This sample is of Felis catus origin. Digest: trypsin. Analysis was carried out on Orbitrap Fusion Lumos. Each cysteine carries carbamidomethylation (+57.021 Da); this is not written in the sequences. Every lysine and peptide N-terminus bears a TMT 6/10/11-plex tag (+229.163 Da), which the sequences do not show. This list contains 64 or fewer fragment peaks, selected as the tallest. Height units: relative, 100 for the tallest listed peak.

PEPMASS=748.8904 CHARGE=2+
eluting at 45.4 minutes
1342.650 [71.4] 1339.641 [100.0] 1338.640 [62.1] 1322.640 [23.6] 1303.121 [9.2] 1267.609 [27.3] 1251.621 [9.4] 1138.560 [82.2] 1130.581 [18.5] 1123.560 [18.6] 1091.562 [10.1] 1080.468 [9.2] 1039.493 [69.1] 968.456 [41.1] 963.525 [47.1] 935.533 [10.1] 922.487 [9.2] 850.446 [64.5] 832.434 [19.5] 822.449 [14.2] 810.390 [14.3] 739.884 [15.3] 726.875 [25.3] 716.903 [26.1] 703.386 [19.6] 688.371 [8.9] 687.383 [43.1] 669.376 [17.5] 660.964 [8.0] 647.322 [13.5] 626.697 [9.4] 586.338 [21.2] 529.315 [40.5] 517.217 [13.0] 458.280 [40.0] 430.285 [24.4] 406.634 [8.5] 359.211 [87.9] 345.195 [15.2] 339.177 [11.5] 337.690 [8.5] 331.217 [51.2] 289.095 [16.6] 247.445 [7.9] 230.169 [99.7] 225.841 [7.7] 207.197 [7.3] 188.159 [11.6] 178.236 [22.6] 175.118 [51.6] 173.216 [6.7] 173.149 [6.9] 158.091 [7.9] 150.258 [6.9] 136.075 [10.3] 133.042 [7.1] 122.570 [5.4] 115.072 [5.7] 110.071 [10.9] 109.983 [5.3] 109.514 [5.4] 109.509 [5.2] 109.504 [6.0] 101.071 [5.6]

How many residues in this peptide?
A total of 11 residues.

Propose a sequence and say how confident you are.
  EVAGTYLCQAR (firm)

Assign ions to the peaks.
175.118 = y1, 647.322 = y5, 810.390 = y6, 968.456 = y8, 1039.493 = y9, 1138.560 = y10, 359.211 = b1, 458.280 = b2, 529.315 = b3, 586.338 = b4, 687.383 = b5, 850.446 = b6, 963.525 = b7, 1123.560 = b8, 1251.621 = b9, 158.091 = y1-NH3, 517.217 = y4-NH3, 669.376 = b5-H2O, 832.434 = b6-H2O, 331.217 = a1, 430.285 = a2, 822.449 = a6, 935.533 = a7, 739.884 = parent-H2O++, 289.095 = int. CQ, 101.071 = imm. Q, 133.042 = imm. C(cam), 136.075 = imm. Y, 230.169 = whole tag

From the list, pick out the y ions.
y1, y5, y6, y8, y9 and y10.

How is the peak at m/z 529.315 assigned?
m/z 529.315: b3, the first 3 residues (EVA), charge 1+.